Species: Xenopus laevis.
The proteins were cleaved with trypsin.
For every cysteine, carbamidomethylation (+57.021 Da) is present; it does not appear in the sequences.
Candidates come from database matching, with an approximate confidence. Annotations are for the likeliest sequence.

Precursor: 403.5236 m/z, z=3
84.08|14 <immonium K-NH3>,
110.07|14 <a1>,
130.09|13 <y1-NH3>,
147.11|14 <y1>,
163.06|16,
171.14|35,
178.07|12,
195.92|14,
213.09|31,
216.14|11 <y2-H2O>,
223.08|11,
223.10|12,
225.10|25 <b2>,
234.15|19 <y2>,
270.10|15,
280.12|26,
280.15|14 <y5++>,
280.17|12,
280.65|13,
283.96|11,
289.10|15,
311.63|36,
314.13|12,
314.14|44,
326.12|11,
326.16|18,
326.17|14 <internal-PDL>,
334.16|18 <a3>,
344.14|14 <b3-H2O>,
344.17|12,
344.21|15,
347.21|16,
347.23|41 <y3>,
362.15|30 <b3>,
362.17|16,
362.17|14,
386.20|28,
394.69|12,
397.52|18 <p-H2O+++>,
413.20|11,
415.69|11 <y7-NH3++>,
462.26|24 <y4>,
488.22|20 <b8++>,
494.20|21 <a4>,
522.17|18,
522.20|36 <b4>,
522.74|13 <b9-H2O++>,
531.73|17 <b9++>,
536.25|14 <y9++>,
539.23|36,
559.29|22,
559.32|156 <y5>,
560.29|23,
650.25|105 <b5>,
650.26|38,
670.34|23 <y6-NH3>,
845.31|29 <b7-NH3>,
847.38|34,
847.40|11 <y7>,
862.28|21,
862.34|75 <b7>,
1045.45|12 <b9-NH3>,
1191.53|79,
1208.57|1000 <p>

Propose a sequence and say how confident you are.
1. HSHCQPDLSK, confident, 99%

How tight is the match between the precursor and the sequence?
With a calculated m/z of 403.5207, the error comes to +7.1 ppm.

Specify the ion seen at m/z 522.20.
The ion b4 gives the peak at m/z 522.20; it corresponds to the first 4 residues (HSHC), charge 1+.

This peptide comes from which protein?
Cadherin EGF LAG seven-pass G-type receptor 2 (XELAEV_18012295mg, A0A974DMC0), residues 74 to 83 (other genes whose proteins hold it: 1).